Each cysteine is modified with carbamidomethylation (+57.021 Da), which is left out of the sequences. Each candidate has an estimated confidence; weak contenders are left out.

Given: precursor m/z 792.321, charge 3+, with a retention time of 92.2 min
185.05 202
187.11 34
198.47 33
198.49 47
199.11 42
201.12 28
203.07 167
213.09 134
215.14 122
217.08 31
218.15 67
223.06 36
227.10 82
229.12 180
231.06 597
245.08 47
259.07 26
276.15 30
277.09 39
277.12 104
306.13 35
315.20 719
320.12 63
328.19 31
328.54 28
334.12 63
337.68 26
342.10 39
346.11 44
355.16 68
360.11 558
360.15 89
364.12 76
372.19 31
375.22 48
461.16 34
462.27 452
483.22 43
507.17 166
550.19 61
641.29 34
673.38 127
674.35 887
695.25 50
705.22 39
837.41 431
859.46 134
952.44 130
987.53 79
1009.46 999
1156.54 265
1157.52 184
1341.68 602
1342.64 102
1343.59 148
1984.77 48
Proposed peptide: DDEFYSEM(+15.99)WFGDYPDFPAK
Certainty: very high, 99%
Also possible: none found
PTMs: oxidation on M8; Elemental formula: C111H139N21O36S; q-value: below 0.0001; Species: Sordaria macrospora; Measured neutral mass: 2373.941 Da
Assignments:
1009.46,y9
674.35,y6
315.20,y3
231.06,b2
360.11,b3
462.27,y4
837.41,y7
1156.54,y10
203.07,a2
507.17,b4
213.09,PD internal
952.44,y8
277.12,EF internal
360.15,PDF internal
364.12,SEM(+15.99) internal
218.15,y2
334.12,M(+15.99)W internal
320.12,FGD internal
550.19,SEM(+15.99)W internal
245.08,DE internal
346.11,SEM(+15.99)-H2O internal
342.10,b3-H2O
277.09,EM(+15.99) internal
306.13,M(+15.99)W-CO internal
217.08,SE internal
201.12,y2-NH3
259.07,EM(+15.99)-H2O internal
337.68,y6²⁺

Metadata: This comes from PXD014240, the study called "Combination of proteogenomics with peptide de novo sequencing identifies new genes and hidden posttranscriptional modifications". The sample under study is from Sordaria macrospora. Experimental condition: strain: R19027 (wild type); genotype: wild type; genome: PRJNA391581; material: mycelium; time: 7 days; medium: BMM liquid medium; method: trypsin digestion, pH 8. Cleaved with trypsin.